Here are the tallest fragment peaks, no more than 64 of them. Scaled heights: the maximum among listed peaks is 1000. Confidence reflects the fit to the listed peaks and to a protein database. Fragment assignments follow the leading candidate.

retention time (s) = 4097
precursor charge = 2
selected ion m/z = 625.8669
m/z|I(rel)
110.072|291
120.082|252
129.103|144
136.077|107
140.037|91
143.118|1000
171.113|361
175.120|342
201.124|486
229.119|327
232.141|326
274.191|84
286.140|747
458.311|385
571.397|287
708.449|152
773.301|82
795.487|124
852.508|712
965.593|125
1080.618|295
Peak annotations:
y1 +R	175.120
y2 +G	232.141
y4 +LL	458.311
y5 +L	571.397
y6 +H	708.449
y7 +S	795.487
y8 +G	852.508
y9 +L	965.593
y10 +D	1080.618
b2 +GI	171.113
b3 +D	286.140
a2	143.118
int. ID-CO	201.124
int. ID	229.119
Imm-H	110.072
Assignment: GIDLGSHLLLGR, very high
Modified residues: none
Molecular formula: C55H95N17O16
Calculated mass: 1249.7143 Da
Error: +4.0 ppm
Cleavages seen: 9 of 11
Protein: Ribonuclease III (rnc, A0ACD4B1G0)
Residues: 86-97
Observed mass: 1249.719 Da

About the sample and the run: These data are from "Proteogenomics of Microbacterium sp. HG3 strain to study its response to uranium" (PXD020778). The sample under study is from Microbacterium sp. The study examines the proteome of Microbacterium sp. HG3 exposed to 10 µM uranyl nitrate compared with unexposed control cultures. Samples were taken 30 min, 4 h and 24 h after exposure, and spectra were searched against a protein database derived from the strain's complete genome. The sample: strain: HG3. The sample was digested using trypsin. MS used: Q Exactive HF.